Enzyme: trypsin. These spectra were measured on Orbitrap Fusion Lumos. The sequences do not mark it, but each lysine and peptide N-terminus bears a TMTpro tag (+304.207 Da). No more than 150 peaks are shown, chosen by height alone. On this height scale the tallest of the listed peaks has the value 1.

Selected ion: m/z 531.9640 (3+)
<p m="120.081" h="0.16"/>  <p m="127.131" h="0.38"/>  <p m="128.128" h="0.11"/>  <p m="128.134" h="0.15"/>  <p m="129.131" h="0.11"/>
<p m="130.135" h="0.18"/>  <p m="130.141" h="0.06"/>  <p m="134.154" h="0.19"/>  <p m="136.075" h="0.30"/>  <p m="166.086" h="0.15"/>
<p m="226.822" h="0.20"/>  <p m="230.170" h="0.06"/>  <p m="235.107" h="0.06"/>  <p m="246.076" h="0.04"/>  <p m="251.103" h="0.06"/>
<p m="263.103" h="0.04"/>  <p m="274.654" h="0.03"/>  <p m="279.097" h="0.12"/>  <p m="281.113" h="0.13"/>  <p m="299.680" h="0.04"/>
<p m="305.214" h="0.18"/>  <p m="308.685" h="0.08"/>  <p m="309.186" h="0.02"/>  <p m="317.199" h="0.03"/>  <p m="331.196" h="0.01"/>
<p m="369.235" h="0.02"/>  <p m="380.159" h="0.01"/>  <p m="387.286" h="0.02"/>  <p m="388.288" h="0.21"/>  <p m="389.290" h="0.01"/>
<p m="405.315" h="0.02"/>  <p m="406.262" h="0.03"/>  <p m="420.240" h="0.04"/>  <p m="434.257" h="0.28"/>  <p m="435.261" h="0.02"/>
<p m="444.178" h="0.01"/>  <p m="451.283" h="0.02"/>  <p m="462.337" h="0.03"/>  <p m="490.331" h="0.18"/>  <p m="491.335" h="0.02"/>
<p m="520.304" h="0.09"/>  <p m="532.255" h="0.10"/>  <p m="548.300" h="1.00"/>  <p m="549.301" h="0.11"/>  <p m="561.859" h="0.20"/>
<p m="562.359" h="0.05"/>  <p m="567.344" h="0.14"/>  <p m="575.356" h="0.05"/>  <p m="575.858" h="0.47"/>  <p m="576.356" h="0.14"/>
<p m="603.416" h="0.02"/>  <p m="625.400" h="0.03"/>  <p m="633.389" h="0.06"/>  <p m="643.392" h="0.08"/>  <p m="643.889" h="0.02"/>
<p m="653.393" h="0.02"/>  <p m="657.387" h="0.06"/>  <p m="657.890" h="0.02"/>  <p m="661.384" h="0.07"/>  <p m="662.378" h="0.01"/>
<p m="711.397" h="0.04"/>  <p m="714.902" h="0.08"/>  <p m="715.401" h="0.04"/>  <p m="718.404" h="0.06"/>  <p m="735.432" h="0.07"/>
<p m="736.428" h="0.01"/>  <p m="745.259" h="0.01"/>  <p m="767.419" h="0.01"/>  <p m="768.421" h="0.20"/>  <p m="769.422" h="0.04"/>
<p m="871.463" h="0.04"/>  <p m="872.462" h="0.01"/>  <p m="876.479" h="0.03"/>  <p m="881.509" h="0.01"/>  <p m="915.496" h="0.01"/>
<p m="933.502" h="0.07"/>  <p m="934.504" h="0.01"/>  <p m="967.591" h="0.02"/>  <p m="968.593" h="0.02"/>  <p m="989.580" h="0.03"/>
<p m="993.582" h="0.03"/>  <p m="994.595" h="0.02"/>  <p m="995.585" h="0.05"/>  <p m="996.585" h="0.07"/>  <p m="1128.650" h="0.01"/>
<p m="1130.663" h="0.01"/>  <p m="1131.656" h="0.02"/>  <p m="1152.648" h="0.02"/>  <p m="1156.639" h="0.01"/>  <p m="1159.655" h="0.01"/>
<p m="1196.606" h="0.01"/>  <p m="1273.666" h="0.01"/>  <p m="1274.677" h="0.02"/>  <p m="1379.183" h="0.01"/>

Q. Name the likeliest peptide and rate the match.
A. ENIGKYDF, 99%

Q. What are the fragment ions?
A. imm F = 120.08, tag reporter = 127.13, tag reporter = 128.13, tag reporter = 128.13, tag reporter = 129.13, tag reporter = 130.14, tag reporter = 130.14, tag reporter = 134.15, imm Y = 136.08, y(1) = 166.09, YD-CO internal = 251.10, y(2)-H2O = 263.10, YD internal = 279.10, y(2) = 281.11, whole tag = 305.21, a(1) = 406.26, b(1) = 434.26, b(1) M+1 = 435.26, y(3) = 444.18, GK-CO internal = 462.34, GK internal = 490.33, GK internal M+1 = 491.34, a(2) = 520.30, b(2) = 548.30, b(2) M+1 = 549.30, b(5)-NH3²⁺ = 567.34, b(5)²⁺ = 575.86, b(5)²⁺ M+1 = 576.36, IGK internal = 603.42, a(3) = 633.39, GKY internal = 653.39, b(6)²⁺ = 657.39, b(6)²⁺ M+1 = 657.89, b(3) = 661.38, KYD internal = 711.40, b(7)²⁺ = 714.90, b(7)²⁺ M+1 = 715.40, b(4) = 718.40, GKYD internal = 768.42, GKYD internal M+1 = 769.42, y(4) = 876.48, y(5)-H2O = 915.50, y(5) = 933.50, y(5) M+1 = 934.50

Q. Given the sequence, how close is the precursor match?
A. m/z (calc) = 531.9638; error = +0.4 ppm.

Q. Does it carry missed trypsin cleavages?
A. Missed cleavages: 1; C-terminal to K5.

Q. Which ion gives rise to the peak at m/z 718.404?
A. m/z: 718.404 | Ion: b(4) | Description: the first 4 residues (ENIG), charge 1+

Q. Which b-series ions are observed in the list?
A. b1, b2, b3, b4, b5, b6 and b7.